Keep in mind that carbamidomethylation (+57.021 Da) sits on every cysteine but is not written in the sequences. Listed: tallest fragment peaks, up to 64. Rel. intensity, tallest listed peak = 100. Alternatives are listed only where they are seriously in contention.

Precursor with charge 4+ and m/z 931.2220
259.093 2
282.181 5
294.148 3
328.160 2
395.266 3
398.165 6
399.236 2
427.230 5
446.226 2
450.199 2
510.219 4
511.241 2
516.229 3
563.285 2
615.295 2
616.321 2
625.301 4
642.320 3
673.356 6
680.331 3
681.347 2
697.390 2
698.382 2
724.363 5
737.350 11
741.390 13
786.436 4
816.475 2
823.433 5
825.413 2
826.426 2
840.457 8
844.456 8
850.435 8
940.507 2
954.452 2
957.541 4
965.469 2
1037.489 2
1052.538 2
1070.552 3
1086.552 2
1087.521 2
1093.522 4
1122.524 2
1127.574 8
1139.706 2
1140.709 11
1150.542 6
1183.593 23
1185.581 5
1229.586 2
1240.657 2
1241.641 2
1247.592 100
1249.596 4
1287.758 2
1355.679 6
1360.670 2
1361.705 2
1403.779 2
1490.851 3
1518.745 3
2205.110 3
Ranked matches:
1) AAQGVTNVVTEGIDYPALLSTNFLPGGADLGGISEM(ox)K | 0.99
Formula: C163H261N41O56S
Calculated monoisotopic mass: 3720.8557 Da
Matched intensity: 77%
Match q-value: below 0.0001
Protein: cutinase (SMACR_04107, A0A8S8ZK85)
Position in protein: 77-113
Taxon: Sordaria macrospora
Residues whose order the peaks leave open: A1-G4, T6-N7, T10-E11, P16-F23, G27-A28, G32-I33, S34-E35, M36-K37
Peak identities: 294.148 y2, 510.219 y4, 680.331 y6, 737.350 y7, 850.435 y8, 965.469 y9, 1093.522 y11, 1150.542 y12, 1247.592 y13, 1360.670 y14, 328.160 b4, 427.230 b5, 642.320 b7, 741.390 b8, 840.457 b9, 1070.552 b11, 1127.574 b12, 1240.657 b13, 1355.679 b14, 1518.745 b15, 446.226 y4-CH4SO, 673.356 y7-CH4SO, 786.436 y8-CH4SO, 1183.593 y13-CH4SO, 1229.586 y13-H2O, 615.295 y13-H2O²⁺, 625.301 b7-NH3, 724.363 b8-NH3, 823.433 b9-NH3, 1052.538 b11-H2O, 399.236 a5, 282.181 int(PAL), 395.266 int(PALL), 398.165 int(PGGAD), 450.199 int(STNF)

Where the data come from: Species: Sordaria macrospora. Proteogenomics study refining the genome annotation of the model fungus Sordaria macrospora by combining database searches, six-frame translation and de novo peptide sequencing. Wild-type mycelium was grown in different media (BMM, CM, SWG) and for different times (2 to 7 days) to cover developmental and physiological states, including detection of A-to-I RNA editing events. Conditions of this sample: strain: R19027 (wild type); genotype: wild type; genome: PRJNA391581; material: mycelium; time: 7 days; medium: BMM liquid medium; method: trypsin digestion, pH 8. The proteins underwent trypsin digestion.